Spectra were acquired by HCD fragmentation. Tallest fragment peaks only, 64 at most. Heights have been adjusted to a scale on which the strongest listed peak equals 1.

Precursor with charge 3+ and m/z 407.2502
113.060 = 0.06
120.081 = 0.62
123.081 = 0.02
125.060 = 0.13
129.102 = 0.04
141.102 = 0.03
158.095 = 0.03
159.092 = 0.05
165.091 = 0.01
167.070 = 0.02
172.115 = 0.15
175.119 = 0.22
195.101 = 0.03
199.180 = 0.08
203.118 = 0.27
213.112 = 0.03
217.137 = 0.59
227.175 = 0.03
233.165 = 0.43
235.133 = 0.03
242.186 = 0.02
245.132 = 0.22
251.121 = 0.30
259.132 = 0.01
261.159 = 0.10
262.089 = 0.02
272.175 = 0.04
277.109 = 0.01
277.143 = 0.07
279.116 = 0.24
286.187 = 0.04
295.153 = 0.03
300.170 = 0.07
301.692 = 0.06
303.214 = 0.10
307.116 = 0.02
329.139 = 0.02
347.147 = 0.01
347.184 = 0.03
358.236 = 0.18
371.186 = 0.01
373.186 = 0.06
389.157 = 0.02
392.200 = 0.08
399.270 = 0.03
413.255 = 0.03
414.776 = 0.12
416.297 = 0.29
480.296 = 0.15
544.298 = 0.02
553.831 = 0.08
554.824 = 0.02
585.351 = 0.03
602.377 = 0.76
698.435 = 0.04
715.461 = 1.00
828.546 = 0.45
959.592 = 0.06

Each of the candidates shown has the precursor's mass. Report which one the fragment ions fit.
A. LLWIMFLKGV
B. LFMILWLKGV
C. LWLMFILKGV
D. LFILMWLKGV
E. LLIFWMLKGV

Answer: B

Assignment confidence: 0.90
What each peak is: y4+ = 416.30, y5+ +W = 602.38, y5++ = 301.69, y6+ +L = 715.46, y6++ = 358.24, y7+ +I = 828.55, y7++ = 414.78, y8+ +M = 959.59, y8++ = 480.30, y9++ +F = 553.83, b2+ +LF = 261.16, b3+ +M = 392.20, y4-NH3+ = 399.27, y5-NH3+ = 585.35, y6-NH3+ = 698.44, a2+ = 233.17, int. MILW = 544.30, Imm-F = 120.08, Imm-W = 159.09